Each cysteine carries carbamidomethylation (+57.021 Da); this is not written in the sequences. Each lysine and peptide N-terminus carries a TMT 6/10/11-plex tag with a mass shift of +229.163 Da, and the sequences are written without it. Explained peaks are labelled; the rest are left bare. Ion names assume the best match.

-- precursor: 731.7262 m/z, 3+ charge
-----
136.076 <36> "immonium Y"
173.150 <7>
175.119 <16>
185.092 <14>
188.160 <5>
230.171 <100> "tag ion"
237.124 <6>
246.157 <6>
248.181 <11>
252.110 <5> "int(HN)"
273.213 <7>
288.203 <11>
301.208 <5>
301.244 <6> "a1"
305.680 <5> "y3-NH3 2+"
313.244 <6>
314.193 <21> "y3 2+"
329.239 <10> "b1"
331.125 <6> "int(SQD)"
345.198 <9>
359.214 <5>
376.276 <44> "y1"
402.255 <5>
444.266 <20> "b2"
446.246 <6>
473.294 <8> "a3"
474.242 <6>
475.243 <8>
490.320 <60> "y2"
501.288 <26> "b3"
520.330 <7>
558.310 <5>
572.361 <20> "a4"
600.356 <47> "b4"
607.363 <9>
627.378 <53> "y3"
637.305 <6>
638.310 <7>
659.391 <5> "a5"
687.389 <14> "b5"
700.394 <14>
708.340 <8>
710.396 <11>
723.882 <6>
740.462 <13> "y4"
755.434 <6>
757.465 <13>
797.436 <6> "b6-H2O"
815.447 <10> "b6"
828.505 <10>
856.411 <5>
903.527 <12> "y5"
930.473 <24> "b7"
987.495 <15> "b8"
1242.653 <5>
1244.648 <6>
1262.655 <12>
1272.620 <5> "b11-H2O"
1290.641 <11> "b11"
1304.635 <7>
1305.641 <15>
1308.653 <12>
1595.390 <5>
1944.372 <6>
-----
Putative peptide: VDGVSQDGTTTYIHNK
Confidence: 0.99
Molecular formula: C89[13C]8H155N23[15N]2O32; Intensity explained: 65%; Backbone bonds with an ion: 13 of 15; Measured neutral mass: 2192.157 Da; Stretches of unproven order: none
Looks chimeric with: DEYAFSSGK/2 at m/z 731.39, with b2 (474.242) | y3 (520.330) | y4 (607.363) | b3 (637.305) | b4 (708.340)

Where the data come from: Sample from Mus musculus. Sample conditions: material: spinal cord, Triton X-100 insoluble fraction; extract: 0.5% Triton X-100 insoluble fraction. Proteins were cut into peptides with trypsin. Acquired on Orbitrap Fusion Lumos.